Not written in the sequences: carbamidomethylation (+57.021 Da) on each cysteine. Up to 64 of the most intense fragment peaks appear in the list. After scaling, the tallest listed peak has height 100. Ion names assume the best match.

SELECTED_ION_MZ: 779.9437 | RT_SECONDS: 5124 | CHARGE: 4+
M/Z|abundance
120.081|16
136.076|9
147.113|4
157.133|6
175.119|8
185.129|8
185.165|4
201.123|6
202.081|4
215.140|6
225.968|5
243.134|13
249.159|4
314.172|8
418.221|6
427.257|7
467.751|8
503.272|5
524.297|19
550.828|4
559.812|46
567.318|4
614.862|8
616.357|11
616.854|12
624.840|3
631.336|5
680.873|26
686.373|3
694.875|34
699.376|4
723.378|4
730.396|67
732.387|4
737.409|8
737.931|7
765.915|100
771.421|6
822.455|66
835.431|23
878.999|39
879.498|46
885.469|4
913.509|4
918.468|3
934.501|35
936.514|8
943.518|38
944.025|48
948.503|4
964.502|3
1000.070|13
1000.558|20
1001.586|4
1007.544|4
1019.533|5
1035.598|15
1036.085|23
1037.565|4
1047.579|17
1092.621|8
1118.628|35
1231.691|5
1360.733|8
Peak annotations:
| m/z | ion |
|---|---|
| 120.081 | immonium F |
| 157.133 | int(LA-28) |
| 175.119 | y1 |
| 185.129 | int(LA) |
| 185.165 | a2 |
| 215.140 | int(IE-28) |
| 243.134 | int(IE) |
| 314.172 | int(AIE) |
| 418.221 | b7^2 |
| 427.257 | int(LAIE) |
| 467.751 | b8^2 |
| 524.297 | b9^2 |
| 550.828 | y9^2 |
| 559.812 | b10^2 |
| 614.862 | y10^2 |
| 616.357 | b11^2 |
| 616.854 | b11^2 isotope |
| 680.873 | b12^2 |
| 686.373 | y11-17^2 |
| 694.875 | y11^2 |
| 730.396 | y12^2 |
| 737.409 | b13^2 |
| 765.915 | y13^2 |
| 822.455 | y14^2 |
| 835.431 | b7 |
| 878.999 | y15^2 |
| 879.498 | y15^2 isotope |
| 913.509 | y7-17 |
| 934.501 | b8 |
| 936.514 | b17-17^2 |
| 943.518 | y16^2 |
| 944.025 | y16^2 isotope |
| 1000.070 | y17^2 |
| 1035.598 | y18^2 |
| 1037.565 | b19^2 |
| 1047.579 | b9 |
| 1118.628 | b10 |
| 1231.691 | b11 |
| 1360.733 | b12 |
Peptide candidates:
1. VIEHVEQVLAIELLAACQGIEFLRPLR | 90%
Calculated mass: 3115.7216 Da
Precursor error: +7.7 ppm
Share of listed intensity explained: 85%
Bonds covered: 14 of 26
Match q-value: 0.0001
Measured neutral mass: 3115.746 Da
Order taken from the database: V1-Q7, I20-L26

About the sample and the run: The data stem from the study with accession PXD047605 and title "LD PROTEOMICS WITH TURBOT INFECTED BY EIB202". In terms of species, the sample is from Scophthalmus maximus. Sample conditions: material: liver lipid droplets; time: 48 hours post-injection; treatment: PBS injection (control). enzyme=trypsin. Instrument = Q Exactive HF; fragmentation = HCD.